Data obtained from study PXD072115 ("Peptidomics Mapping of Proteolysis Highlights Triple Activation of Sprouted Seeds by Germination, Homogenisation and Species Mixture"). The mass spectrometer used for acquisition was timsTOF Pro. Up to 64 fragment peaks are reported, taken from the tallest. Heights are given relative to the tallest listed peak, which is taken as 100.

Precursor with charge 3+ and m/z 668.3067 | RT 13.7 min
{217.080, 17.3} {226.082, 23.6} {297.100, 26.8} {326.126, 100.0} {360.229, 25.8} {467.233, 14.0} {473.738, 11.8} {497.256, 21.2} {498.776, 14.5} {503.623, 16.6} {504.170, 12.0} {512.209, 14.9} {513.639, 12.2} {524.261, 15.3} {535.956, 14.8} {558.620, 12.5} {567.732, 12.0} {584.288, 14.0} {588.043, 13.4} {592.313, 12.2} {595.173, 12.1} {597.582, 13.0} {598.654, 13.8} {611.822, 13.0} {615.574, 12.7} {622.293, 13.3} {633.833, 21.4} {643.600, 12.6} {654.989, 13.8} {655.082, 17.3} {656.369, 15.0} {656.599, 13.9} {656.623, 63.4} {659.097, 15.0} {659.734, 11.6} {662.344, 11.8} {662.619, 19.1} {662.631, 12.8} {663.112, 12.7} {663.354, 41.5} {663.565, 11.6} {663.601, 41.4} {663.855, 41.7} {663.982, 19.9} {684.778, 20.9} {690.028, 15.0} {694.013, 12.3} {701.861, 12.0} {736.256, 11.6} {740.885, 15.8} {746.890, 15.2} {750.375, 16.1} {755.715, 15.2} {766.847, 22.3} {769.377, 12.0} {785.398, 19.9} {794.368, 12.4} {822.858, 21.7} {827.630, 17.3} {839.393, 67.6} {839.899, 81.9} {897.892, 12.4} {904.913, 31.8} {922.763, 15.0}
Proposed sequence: GHMPSNQEESRDFQNVK [0.90]
Modified residues: none; Molecular formula: C82H127N27O30S; Error: +1.0 ppm; Share of listed intensity explained: 27%; Protein: Embryonic protein DC-8-like (LOC101509550, A0A1S2YPX2); Protein's organism: Cicer arietinum; Peptide ends: one end was not made by the enzyme
What each peak is:
{217.080, 17.3}(?) {226.082, 23.6}(?) {297.100, 26.8}(?) {326.126, 100.0}(b3) {360.229, 25.8}(?) {467.233, 14.0}(?) {473.738, 11.8}(?) {497.256, 21.2}(y8 2+) {498.776, 14.5}(?) {503.623, 16.6}(?) {504.170, 12.0}(?) {512.209, 14.9}(?) {513.639, 12.2}(?) {524.261, 15.3}(?) {535.956, 14.8}(?) {558.620, 12.5}(?) {567.732, 12.0}(?) {584.288, 14.0}(?) {588.043, 13.4}(?) {592.313, 12.2}(?) {595.173, 12.1}(?) {597.582, 13.0}(?) {598.654, 13.8}(?) {611.822, 13.0}(?) {615.574, 12.7}(?) {622.293, 13.3}(?) {633.833, 21.4}(?) {643.600, 12.6}(?) {654.989, 13.8}(?) {655.082, 17.3}(?) {656.369, 15.0}(?) {656.599, 13.9}(?) {656.623, 63.4}(?) {659.097, 15.0}(?) {659.734, 11.6}(?) {662.344, 11.8}(?) {662.619, 19.1}(?) {662.631, 12.8}(parent-NH3 3+) {663.112, 12.7}(?) {663.354, 41.5}(?) {663.565, 11.6}(?) {663.601, 41.4}(?) {663.855, 41.7}(?) {663.982, 19.9}(?) {684.778, 20.9}(b12 2+) {690.028, 15.0}(?) {694.013, 12.3}(?) {701.861, 12.0}(?) {736.256, 11.6}(?) {740.885, 15.8}(?) {746.890, 15.2}(?) {750.375, 16.1}(y6) {755.715, 15.2}(?) {766.847, 22.3}(?) {769.377, 12.0}(?) {785.398, 19.9}(?) {794.368, 12.4}(?) {822.858, 21.7}(?) {827.630, 17.3}(?) {839.393, 67.6}(y14 2+) {839.899, 81.9}(y14 2+ 13C) {897.892, 12.4}(?) {904.913, 31.8}(y15 2+) {922.763, 15.0}(?)